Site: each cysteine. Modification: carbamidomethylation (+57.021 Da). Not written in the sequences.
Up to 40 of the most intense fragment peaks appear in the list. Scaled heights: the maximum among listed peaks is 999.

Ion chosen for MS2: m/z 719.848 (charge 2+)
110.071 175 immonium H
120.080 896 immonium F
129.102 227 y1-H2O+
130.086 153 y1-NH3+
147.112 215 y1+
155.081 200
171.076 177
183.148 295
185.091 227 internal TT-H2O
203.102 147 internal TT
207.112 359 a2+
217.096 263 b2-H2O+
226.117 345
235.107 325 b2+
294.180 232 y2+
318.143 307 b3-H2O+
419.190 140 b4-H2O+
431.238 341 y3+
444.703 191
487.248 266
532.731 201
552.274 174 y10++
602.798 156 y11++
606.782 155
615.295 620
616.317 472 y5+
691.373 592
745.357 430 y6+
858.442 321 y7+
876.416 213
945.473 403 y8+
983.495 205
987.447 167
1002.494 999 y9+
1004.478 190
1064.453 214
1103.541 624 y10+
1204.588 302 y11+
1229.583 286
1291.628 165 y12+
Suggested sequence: FSTTGSLEGQHFK
Posterior probability: 99%
Calculated mass: 1437.6888 Da
Explained intensity: 65%
Bond coverage: 11 of 12
Termini: one end was not made by the enzyme
Residues the ladder does not order: G9-Q10

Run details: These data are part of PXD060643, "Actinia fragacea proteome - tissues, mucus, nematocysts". The sample was obtained from Actinia fragacea. Recorded for this sample: extract: SDT buffer protein extract, trypsin digest. Cleavage enzyme: trypsin. MS instrument: Q Exactive HF.